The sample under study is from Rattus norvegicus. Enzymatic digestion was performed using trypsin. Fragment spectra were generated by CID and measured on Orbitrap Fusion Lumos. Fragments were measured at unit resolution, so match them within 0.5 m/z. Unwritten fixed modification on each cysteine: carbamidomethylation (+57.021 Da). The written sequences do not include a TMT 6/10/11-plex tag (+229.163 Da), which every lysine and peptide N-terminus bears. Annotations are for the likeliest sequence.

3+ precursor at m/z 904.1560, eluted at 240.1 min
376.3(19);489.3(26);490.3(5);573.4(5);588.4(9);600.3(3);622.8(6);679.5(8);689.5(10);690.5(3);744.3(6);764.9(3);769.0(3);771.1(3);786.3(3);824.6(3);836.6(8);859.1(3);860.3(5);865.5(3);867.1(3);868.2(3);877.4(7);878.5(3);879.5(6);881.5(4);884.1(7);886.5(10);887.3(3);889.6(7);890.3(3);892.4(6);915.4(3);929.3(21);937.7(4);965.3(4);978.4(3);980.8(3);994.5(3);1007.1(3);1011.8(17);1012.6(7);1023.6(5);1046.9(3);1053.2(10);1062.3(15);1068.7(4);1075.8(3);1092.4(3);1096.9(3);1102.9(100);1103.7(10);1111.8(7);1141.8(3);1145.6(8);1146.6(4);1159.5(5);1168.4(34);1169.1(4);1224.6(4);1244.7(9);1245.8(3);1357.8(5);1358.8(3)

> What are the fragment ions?
376.3 is y1 +K; 489.3 is y2 +L; 588.4 is y3 +V; 689.5 is y4 +T; 836.6 is y5 +F; 1224.6 is y9; 600.3 is b4; 915.4 is b7 +SVE; 1145.6 is b9 +MV; 1244.7 is b10 +V; 622.8 is b10^2; 1357.8 is b11 +I; 679.5 is b11^2; 859.1 is b14^2 +EDD; 1011.8 is b17^2 +SAF; 1062.3 is b18^2 +T; 1168.4 is b20^2 +VL; 1053.2 is b18-H2O^2; 1102.9 is b19-H2O^2; 490.3 is y2 iso1; 690.5 is y4 iso1; 1146.6 is b9 iso1; 1245.8 is b10 iso1; 1358.8 is b11 iso1

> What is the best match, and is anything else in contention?
AEGISVEMVVIEDDSAFTVLK
ID confidence: very high